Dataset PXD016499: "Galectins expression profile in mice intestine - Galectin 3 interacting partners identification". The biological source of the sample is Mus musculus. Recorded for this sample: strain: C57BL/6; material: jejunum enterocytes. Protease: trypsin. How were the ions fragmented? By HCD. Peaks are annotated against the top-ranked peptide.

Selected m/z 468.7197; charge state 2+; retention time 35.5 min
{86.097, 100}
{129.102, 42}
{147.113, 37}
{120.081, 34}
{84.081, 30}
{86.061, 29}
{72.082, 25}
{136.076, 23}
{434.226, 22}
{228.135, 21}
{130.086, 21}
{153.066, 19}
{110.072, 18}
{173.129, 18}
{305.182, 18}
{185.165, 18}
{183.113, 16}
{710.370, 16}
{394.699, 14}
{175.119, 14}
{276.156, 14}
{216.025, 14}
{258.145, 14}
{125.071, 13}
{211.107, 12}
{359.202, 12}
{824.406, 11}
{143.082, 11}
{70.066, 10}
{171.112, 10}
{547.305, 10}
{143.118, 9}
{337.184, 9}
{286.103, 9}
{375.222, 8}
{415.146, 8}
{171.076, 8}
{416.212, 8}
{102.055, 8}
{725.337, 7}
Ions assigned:
147.11  y(1)
276.16  y(2)
375.22  y(3)
171.08  b(2)
286.10  b(3)
415.15  b(4)
129.10  y(1)-H2O
130.09  y(1)-NH3
258.15  y(2)-H2O
153.07  b(2)-H2O
86.06  a(1)
143.08  a(2)
72.08  V immonium
84.08  K-NH3 immonium
102.06  E immonium
120.08  F immonium
Proposed sequence: (ac)-AGDEFVEK (prob. 0.90)
Modifications: acetylation on the N-terminus; Chemical formula: C41H61N9O16; Calculated monoisotopic mass: 935.4236 Da; Error: +1.3 ppm; Cleavages seen: 6 of 7; Order not fixed by the main ion series: A1-G2